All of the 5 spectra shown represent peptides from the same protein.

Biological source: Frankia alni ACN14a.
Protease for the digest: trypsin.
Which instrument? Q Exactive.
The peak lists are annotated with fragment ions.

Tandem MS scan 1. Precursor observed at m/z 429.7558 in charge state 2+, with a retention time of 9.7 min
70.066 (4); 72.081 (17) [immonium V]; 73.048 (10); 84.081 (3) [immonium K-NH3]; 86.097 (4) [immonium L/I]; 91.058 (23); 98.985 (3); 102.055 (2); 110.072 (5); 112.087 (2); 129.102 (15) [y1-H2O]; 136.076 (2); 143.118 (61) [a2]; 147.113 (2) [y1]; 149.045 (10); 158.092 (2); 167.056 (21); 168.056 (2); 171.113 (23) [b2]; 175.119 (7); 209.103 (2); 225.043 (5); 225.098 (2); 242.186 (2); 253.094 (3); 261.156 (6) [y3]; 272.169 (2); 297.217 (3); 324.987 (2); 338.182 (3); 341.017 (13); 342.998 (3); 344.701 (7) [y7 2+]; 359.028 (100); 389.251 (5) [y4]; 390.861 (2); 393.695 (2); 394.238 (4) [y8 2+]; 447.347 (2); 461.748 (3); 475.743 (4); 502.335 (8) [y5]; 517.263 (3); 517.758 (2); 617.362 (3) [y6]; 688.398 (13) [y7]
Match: AVADIKGGK (prob. 0.99)

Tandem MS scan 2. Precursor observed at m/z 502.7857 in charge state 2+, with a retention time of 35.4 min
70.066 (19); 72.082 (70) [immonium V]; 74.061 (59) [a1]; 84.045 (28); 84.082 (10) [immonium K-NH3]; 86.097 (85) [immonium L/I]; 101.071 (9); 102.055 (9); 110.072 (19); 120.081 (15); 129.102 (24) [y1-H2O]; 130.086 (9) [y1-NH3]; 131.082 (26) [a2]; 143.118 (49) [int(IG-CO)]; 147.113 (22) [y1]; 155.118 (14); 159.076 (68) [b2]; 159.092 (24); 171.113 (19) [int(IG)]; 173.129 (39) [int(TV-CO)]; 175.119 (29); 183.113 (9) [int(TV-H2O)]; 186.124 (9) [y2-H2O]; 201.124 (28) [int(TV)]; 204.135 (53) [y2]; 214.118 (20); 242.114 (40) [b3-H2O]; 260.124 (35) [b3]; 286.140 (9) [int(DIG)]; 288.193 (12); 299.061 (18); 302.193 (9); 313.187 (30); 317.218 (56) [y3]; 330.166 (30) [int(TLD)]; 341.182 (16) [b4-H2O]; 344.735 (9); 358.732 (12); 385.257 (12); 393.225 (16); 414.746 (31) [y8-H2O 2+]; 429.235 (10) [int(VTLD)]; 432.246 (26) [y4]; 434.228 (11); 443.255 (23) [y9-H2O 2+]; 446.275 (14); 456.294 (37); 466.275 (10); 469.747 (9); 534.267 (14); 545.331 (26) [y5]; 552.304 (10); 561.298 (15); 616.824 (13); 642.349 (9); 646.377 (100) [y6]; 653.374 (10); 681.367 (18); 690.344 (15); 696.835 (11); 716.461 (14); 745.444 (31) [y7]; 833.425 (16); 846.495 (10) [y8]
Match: TGTVTLDIGK (prob. 0.99)

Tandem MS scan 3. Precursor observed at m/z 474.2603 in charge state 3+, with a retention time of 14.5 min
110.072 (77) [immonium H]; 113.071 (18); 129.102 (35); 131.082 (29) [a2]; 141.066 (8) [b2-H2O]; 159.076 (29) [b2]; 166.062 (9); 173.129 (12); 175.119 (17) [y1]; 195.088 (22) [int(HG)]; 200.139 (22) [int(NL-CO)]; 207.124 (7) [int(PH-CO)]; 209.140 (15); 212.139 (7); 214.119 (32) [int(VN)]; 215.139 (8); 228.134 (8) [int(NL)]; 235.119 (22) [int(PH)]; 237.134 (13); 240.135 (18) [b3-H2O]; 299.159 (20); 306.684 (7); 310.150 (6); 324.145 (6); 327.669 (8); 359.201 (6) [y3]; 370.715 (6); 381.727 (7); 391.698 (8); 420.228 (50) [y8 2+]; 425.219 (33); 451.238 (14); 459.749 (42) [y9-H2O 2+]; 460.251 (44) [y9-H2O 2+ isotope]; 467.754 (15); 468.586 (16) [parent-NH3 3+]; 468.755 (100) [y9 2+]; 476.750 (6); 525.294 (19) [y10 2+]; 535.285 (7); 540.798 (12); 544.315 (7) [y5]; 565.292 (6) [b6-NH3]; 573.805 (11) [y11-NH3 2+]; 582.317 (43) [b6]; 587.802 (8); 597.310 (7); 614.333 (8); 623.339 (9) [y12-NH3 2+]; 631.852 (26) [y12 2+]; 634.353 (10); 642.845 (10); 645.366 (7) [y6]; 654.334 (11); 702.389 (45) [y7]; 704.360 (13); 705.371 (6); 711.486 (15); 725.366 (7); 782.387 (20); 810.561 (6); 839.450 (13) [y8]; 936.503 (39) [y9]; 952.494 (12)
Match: GTVNLPHGTGKSPR (prob. 0.99)

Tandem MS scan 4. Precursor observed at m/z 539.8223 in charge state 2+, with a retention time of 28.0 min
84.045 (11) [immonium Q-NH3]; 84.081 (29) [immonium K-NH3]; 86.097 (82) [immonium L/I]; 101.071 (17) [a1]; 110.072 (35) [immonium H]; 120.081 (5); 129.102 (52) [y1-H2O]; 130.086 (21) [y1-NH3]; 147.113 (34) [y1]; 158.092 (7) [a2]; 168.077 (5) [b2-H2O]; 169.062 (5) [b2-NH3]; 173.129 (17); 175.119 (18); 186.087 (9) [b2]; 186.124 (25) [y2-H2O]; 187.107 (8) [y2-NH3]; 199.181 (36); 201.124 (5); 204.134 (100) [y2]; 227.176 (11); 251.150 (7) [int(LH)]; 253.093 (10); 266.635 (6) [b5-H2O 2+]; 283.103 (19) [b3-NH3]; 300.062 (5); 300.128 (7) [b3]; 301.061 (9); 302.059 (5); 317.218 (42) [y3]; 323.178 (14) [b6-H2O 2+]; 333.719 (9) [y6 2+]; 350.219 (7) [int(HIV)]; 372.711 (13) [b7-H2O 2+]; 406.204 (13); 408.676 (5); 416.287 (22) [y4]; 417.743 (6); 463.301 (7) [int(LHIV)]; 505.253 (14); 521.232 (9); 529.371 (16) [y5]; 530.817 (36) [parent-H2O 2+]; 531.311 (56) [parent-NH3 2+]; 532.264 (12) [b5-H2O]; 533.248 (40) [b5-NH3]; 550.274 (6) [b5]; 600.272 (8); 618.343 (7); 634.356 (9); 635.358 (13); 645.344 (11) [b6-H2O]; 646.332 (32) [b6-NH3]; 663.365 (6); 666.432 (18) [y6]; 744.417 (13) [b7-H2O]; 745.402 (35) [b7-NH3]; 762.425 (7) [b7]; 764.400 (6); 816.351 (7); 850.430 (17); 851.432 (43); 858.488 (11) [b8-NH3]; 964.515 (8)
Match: QGNLHIVIGK (prob. 0.99)

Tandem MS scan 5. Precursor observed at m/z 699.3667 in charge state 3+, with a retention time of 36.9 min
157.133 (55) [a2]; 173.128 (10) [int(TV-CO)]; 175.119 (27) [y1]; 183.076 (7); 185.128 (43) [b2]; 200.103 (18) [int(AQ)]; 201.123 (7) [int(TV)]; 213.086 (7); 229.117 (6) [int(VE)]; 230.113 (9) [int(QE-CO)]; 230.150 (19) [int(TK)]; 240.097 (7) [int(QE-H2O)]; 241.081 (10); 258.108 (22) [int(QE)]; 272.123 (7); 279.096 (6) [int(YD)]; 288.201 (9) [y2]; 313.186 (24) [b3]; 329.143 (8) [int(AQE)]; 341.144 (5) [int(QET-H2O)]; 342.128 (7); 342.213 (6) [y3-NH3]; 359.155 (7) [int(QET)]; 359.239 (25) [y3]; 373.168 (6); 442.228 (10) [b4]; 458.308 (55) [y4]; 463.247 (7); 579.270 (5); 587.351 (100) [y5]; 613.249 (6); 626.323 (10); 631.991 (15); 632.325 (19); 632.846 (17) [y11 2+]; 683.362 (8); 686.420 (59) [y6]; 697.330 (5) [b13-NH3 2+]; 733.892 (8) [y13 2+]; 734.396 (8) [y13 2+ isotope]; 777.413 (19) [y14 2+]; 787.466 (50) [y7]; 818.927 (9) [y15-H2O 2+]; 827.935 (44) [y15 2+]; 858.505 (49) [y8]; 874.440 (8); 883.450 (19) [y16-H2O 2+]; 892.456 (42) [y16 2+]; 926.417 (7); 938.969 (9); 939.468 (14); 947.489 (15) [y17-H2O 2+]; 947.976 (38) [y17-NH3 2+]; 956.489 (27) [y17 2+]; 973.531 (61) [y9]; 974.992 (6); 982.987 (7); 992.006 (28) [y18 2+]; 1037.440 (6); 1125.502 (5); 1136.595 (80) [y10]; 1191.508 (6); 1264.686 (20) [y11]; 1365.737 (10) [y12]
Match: LAQETSTTKYDATVEVAIR (prob. 0.99)

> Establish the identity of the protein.
Large ribosomal subunit protein uL1 (rplA, Q0RRT5).

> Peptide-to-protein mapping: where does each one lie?
LAQETSTTKYDATVEVAIR (28-46), GTVNLPHGTGKSPR (60-73), TGTVTLDIGK (141-150), AVADIKGGK (151-159), QGNLHIVIGK (167-176).

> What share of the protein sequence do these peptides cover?
62 of 238 residues, which is 26%.